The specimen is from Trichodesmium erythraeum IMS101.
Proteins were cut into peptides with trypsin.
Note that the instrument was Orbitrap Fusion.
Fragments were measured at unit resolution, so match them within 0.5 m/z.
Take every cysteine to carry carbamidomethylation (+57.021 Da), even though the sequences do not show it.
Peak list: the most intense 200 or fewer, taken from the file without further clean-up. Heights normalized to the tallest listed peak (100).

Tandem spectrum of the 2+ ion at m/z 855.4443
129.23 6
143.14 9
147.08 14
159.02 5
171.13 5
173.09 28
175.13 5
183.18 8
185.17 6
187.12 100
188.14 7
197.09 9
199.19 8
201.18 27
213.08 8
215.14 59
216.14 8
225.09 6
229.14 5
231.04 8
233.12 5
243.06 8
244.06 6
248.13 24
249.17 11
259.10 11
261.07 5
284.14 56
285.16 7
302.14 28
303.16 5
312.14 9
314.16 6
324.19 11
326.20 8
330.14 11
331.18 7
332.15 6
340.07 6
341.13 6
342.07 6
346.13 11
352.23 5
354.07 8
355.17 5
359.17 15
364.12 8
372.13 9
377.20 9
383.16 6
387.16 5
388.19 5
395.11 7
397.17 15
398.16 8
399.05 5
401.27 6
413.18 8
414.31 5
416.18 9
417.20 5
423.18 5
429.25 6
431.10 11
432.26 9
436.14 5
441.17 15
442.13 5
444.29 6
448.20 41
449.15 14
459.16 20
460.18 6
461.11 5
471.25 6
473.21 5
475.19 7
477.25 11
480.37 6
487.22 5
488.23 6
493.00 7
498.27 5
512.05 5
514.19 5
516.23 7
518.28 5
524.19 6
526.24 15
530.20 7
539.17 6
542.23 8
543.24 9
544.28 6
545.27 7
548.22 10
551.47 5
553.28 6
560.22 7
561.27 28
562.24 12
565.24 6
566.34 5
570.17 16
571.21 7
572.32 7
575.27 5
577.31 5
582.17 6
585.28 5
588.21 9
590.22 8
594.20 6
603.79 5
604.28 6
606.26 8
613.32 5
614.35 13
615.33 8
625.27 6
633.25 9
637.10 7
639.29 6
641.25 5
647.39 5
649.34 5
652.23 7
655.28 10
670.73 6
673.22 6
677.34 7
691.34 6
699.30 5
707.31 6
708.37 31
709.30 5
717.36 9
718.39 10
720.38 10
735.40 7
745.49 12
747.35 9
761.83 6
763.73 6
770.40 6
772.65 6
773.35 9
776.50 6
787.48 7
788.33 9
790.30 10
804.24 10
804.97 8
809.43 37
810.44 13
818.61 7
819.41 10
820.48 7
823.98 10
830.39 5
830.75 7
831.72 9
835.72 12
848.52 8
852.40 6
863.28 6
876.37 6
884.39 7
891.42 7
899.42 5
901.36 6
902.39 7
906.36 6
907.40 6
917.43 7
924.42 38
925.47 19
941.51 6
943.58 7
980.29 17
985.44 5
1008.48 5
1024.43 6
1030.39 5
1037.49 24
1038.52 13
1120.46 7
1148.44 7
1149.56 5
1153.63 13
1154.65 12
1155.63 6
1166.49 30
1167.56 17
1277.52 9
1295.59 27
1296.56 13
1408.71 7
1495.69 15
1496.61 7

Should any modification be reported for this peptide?
The answer is no.

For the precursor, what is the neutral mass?
1708.874 Da = 2 × (m/z − 1.00728).

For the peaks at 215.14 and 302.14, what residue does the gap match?
The two peaks differ by 87.00; this matches serine (S), residue mass 87.03.

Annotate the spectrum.
| m/z | ion |
|---|---|
| 147.08 | y1 |
| 187.12 | a2 |
| 197.09 | b2-H2O |
| 215.14 | b2 |
| 248.13 | y2 |
| 284.14 | b3-H2O |
| 302.14 | b3 |
| 359.17 | y3-H2O |
| 377.20 | y3 |
| 397.17 | b4-H2O |
| 448.20 | y4 |
| 449.15 | y4+i |
| 516.23 | a5 |
| 526.24 | b5-H2O |
| 543.24 | y5-H2O |
| 561.27 | y5 |
| 562.24 | y5+i |
| 655.28 | b6-H2O |
| 673.22 | b6 |
| 691.34 | y6-NH3 |
| 708.37 | y6 |
| 709.30 | y6+i |
| 809.43 | y7 |
| 810.44 | y7+i |
| 901.36 | b8 |
| 924.42 | y8 |
| 925.47 | y8+i |
| 1037.49 | y9 |
| 1038.52 | y9+i |
| 1166.49 | y10 |
| 1167.56 | y10+i |
| 1295.59 | y11 |
| 1296.56 | y11+i |
| 1408.71 | y12 |
| 1495.69 | y13 |
| 1496.61 | y13+i |

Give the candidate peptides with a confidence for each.
TLSLEEIDTFLAETK [very strong, 99%]

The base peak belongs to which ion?
m/z 187.12, ion a2, the first 2 residues (TL), charge 1+, minus CO.

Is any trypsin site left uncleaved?
None present.

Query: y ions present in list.
y1, y2, y3, y4, y5, y6, y7, y8, y9, y10, y11, y12 and y13.

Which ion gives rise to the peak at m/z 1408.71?
The ion y12 accounts for m/z 1408.71: the last 12 residues (LEEIDTFLAETK), charge 1+.